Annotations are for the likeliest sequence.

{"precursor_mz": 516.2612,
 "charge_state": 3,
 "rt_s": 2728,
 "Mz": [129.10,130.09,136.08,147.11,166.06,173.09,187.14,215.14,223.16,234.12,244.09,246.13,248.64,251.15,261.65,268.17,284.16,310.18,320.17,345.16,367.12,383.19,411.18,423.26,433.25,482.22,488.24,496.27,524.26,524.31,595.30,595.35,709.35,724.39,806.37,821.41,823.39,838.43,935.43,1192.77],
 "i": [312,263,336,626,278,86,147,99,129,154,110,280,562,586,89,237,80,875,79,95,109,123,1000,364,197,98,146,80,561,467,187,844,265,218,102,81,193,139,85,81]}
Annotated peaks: y1 +K (147.11), y2 +Y (310.18), y3 +L (423.26), y4 +T (524.31), y5 +A (595.35), y6 +E (724.39), y7 +N (838.43), b2 +IH (251.15), b3 +C[Carbamidomethyl] (411.18), b4 +I (524.26), b5 +A (595.30), b6 +N (709.35), b7 +N (823.39), y1-H2O (129.10), y1-NH3 (130.09), y7-NH3 (821.41), y8-NH3 (935.43), b7-NH3 (806.37), a2 (223.16), a3 (383.19), a4 (496.27), AT internal (173.09), TL-CO internal (187.14), TL internal (215.14), NE internal (244.09), C[Carbamidomethyl]IA internal (345.16), HC[Carbamidomethyl]IA internal (482.22), immonium Y (136.08)
Rank 1: IHC[Carbamidomethyl]IANNEATLYK [very high]
Modified residues: carbamidomethylation on C3
Elemental formula: C67H107N19O21S
Monoisotopic mass: 1545.7610 Da
Error: +0.5 ppm
Intensity explained: 79%
Backbone bonds with an ion: 11 of 12
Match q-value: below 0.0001

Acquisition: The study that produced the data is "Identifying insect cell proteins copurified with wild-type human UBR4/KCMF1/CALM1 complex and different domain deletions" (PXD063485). Species sampled: Trichoplusia ni. Conditions of this sample: strain: High Five cells; material: purified recombinant human UBR4/KCMF1/CALM1 complex with copurified insect proteins; extract: HisTrap affinity and size-exclusion purification. The protein sample was treated with trypsin for digestion. MS instrument: Orbitrap Exploris 480 | fragmentation: HCD.